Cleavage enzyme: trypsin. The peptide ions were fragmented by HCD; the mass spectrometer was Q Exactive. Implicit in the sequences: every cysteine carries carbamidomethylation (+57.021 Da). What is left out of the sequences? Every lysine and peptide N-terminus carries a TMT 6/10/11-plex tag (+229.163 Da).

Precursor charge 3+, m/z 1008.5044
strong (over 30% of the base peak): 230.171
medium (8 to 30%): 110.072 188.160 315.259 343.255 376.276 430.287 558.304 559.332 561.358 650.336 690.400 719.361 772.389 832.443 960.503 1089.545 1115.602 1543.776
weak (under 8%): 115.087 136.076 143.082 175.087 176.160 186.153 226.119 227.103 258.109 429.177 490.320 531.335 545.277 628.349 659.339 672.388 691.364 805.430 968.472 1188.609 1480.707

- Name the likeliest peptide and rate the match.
  - LSECLQEVYEPEW[+15.9949]PGRDEANK - highly likely

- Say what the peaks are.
  Y immonium 136.076, int. EP 227.103, cleaved tag 230.171, int. QE 258.109, a1 315.259, b1 343.255, y1 376.276, int. PEW[+15.9949] 429.177, b2 430.287, y2 490.320, a3 531.335, y8(2+) 558.304, b3 559.332, y3 561.358, y9-H2O(2+) 650.336, y9(2+) 659.339, y4-H2O 672.388, y4 690.400, a4 691.364, b4 719.361, y11(2+) 772.389, y5 805.430, b5 832.443, b6 960.503, b7 1089.545, y8 1115.602, b8 1188.609, y11 1543.776

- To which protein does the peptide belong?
  Myc box-dependent-interacting protein 1 (Bin1, O08539), residues 82 to 102.

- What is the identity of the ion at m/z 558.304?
  The signal at m/z 558.304 is annotated y8(2+): the last 8 residues (PGRDEANK), charge 2+.

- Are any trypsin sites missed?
  Total missed: 1 (after R16).

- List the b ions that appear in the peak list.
  b1, b2, b3, b4, b5, b6, b7 and b8.